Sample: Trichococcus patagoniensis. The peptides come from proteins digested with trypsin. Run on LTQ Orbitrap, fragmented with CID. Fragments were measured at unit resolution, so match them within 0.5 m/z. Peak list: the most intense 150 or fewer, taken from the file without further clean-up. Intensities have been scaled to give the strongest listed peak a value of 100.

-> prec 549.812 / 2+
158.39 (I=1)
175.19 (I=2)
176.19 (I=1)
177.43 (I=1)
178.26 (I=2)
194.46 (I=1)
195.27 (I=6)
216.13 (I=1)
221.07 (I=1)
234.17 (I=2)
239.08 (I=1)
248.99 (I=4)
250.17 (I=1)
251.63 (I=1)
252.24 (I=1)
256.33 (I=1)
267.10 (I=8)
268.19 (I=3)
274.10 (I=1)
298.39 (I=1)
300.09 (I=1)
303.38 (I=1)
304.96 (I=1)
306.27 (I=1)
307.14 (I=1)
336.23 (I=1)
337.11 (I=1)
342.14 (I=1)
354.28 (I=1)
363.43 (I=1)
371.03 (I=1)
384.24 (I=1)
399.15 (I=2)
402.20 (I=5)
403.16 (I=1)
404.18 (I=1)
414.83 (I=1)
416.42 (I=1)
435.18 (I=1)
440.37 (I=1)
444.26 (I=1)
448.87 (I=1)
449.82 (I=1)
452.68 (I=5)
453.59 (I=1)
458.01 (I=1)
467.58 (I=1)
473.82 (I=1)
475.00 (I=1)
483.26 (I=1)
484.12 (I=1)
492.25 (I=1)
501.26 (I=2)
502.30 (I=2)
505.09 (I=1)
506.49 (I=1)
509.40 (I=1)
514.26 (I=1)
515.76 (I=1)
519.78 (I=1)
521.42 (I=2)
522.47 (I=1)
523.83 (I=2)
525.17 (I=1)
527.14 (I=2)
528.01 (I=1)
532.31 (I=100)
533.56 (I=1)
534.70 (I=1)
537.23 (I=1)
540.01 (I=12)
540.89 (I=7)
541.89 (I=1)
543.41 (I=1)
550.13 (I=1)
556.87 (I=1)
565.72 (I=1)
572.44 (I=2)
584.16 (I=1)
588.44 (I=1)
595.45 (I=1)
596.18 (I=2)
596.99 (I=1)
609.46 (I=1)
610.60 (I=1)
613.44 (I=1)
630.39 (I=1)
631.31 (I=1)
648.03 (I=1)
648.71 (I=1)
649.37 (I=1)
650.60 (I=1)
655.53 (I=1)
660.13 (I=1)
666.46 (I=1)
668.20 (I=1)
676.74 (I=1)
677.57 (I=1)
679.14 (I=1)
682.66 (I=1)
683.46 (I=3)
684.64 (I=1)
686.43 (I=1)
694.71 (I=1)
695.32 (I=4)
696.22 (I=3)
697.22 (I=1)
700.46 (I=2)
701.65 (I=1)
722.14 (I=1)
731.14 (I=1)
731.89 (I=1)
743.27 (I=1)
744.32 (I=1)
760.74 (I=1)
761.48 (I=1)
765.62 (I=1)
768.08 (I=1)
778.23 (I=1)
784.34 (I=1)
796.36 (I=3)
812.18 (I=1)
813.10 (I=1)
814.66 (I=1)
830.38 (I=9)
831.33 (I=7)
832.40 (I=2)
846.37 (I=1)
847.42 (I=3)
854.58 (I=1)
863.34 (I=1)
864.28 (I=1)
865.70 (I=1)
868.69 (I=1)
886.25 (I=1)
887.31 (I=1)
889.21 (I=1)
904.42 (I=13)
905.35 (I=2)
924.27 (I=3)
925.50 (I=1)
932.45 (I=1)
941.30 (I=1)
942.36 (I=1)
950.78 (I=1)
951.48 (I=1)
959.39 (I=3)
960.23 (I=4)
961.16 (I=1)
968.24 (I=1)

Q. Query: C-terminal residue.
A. Arginine, i.e. R.

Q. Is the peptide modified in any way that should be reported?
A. No, none.

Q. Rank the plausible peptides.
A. GHGFQGVIKR [0.99]

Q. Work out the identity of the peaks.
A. 700.46 is y6, 847.42 is y7, 904.42 is y8, 452.68 is y8^2, 195.27 is b2, 796.36 is b8, 830.38 is y7-17, 701.65 is y6 isotope, 905.35 is y8 isotope